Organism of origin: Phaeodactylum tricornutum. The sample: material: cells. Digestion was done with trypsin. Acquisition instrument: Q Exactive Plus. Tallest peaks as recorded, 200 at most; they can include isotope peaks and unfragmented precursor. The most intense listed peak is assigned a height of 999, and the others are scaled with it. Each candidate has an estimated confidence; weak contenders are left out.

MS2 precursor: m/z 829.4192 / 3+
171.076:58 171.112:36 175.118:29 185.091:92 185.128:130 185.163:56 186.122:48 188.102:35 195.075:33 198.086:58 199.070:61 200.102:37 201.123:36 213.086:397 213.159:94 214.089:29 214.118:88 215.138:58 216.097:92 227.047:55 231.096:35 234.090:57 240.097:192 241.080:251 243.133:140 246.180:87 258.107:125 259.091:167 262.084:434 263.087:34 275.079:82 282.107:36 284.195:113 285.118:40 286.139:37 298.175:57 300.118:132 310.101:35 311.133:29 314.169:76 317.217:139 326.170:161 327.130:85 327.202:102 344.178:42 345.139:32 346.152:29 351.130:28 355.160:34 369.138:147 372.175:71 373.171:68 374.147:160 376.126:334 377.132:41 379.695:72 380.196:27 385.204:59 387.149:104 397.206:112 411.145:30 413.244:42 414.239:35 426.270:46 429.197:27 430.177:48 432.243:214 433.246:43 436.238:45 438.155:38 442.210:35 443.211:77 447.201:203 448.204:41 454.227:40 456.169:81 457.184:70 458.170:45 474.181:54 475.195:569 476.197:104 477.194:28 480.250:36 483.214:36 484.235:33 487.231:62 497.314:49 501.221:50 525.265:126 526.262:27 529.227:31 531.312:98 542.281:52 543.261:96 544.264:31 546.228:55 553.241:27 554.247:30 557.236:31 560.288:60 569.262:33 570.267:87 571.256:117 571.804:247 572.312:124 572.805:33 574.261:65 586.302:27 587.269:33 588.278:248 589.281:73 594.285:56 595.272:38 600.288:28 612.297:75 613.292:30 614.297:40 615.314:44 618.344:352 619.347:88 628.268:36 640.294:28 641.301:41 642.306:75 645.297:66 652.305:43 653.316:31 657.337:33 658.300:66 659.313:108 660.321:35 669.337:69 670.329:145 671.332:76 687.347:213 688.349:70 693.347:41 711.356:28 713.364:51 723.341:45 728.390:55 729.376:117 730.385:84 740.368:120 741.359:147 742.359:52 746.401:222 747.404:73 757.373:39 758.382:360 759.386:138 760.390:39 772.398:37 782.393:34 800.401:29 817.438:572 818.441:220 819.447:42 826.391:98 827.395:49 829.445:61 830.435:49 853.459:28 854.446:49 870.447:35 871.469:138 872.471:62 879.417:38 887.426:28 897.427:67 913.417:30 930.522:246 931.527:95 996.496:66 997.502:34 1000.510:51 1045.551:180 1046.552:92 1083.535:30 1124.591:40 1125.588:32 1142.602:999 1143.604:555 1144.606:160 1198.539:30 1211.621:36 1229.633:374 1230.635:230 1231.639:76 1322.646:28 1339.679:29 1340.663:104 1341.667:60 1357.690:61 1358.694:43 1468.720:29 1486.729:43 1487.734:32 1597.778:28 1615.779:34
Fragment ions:
ion	m/z
VA internal	171.112
SP internal	185.091
AI internal	185.128
VI-CO internal	185.163
NV-CO internal	186.122
QS-CO internal	188.102
QS-H2O internal	198.086
AQ internal	200.102
PD internal	213.086
VI internal	213.159
PD internal+i	214.089
NV internal	214.118
IE-CO internal	215.138
QS internal	216.097
EE-CO internal	231.096
a2	234.090
EQ-H2O internal	240.097
EE-H2O internal	241.080
IE internal	243.133
y2	246.180
EQ internal	258.107
EE internal	259.091
b2	262.084
b2+i	263.087
C[Carbamidomethyl]N internal	275.079
SPD-H2O internal	282.107
IVA internal	284.195
VDA internal	286.139
SPD internal	300.118
AIE internal	314.169
y3	317.217
PDI internal	326.170
EQS-H2O internal	327.130
NVI internal	327.202
EQS internal	345.139
EEQ-H2O internal	369.138
IEE internal	372.175
SVDA internal	373.171
C[Carbamidomethyl]NV internal	374.147
b3	376.126
b3+i	377.132
VDAV internal	385.204
EEQ internal	387.149
PDIA internal	397.206
NVIV internal	426.270
y4	432.243
y4+i	433.246
AIEE internal	443.211
a4	447.201
a4+i	448.204
b4-H2O	457.184
b4-NH3	458.170
EEQS internal	474.181
b4	475.195
b4+i	476.197
C[Carbamidomethyl]NVI internal	487.231
PDIAQ internal	525.265
y5	531.312
a5	560.288
b5-H2O	570.267
b5-NH3	571.256
y11^2	571.804
b5	588.278
b5+i	589.281
PDIAQS internal	612.297
y12^2	615.314
y6	618.344
y6+i	619.347
b6-H2O	669.337
b6	687.347
b6+i	688.349
y7-H2O	728.390
y7-NH3	729.376
a7	730.385
b7-H2O	740.368
b7-NH3	741.359
b7-NH3+i	742.359
y7	746.401
y7+i	747.404
b7	758.382
b7+i	759.386
b7+2i	760.390
y8	817.438
y8+i	818.441
y8+2i	819.447
b8-H2O	853.459
b8-NH3	854.446
b8	871.469
b8+i	872.471
y9	930.522
y9+i	931.527
b9	1000.510
y10	1045.551
y10+i	1046.552
y11-H2O	1124.591
y11-H2O+i	1125.588
y11	1142.602
y11+i	1143.604
y11+2i	1144.606
y12-H2O	1211.621
y12	1229.633
y12+i	1230.635
y12+2i	1231.639
y13-H2O	1339.679
y13-NH3	1340.663
y13-NH3+i	1341.667
y13	1357.690
y13+i	1358.694
y14-H2O	1468.720
y14	1486.729
y14+i	1487.734
y15-H2O	1597.778
y15	1615.779
Interpretation: TC[Carbamidomethyl]NVIVAIEEQSPDIAQSVDAVK
Assignment confidence: 0.99
PTMs: carbamidomethylation on C2
Monoisotopic mass: 2485.2370 Da
Precursor mass error: -0.5 ppm
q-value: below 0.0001